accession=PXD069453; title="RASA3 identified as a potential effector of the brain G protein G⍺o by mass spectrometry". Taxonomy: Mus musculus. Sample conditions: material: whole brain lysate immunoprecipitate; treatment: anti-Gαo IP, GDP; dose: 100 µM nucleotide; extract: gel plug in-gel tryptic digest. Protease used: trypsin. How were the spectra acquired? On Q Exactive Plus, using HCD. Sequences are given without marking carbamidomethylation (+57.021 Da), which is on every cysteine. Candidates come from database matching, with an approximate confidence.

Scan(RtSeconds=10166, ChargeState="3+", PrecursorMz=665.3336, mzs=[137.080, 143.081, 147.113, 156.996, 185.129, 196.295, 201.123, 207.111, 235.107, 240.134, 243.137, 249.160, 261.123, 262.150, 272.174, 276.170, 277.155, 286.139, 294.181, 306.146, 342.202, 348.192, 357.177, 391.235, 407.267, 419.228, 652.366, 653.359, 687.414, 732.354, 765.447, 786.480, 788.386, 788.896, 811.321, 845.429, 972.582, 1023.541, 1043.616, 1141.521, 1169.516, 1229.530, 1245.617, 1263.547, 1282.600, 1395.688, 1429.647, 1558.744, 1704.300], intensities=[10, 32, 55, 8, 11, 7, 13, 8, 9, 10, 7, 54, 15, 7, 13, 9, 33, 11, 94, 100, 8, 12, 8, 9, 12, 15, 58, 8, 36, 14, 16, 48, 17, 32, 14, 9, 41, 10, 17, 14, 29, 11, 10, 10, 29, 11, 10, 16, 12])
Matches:
1. AAYLLGCSLEELSSAIFK + a sodium ion in place of a proton (+21.982 Da) (site open) (prob. 90%)
Taxon: Mus musculus
Neutral mass: 1992.979 Da
Ions assigned: [(143.08, "b_2+"), (147.11, "y_1+"), (185.13, "internal AI"), (201.12, "internal SL"), (207.11, "internal AY-CO"), (235.11, "internal AY"), (276.17, "y_2-H2O+"), (277.16, "y_2-NH3+"), (294.18, "y_2+"), (306.15, "b_3+"), (348.19, "internal AYL"), (391.24, "a_4+"), (407.27, "y_3+"), (419.23, "b_4+"), (652.37, "y_6+"), (765.45, "y_7+"), (788.39, "y_14++"), (1229.53, "b_11+"), (1245.62, "y_11+"), (1429.65, "b_13+"), (1558.74, "y_14-NH3+")]